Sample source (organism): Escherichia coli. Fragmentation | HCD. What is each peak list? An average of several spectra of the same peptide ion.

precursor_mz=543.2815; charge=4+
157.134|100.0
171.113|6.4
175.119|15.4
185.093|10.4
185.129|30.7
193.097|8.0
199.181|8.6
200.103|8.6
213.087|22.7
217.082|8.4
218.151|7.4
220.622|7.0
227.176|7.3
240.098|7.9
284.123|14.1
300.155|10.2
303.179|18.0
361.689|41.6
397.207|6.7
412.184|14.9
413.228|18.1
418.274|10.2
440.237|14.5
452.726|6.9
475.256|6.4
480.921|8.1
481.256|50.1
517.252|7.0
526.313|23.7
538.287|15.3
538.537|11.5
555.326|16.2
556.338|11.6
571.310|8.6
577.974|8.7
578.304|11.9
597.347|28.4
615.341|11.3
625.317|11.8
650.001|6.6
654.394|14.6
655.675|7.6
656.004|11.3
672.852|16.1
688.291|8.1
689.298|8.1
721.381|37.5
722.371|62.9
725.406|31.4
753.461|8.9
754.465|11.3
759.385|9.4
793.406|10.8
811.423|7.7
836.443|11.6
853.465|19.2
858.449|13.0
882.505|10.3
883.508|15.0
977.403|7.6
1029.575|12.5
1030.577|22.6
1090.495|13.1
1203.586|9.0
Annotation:
175.12,y1
413.23,y3
526.31,y4
597.35,y5
725.41,y6
853.47,y7
171.11,b2
836.44,y7-NH3
Candidates, best first: {"LGYTFN[Deamidated]HQELLQQALTHR": "highly likely, 90%"}
Theoretical neutral mass: 2169.0967 Da; Intensity explained: 15%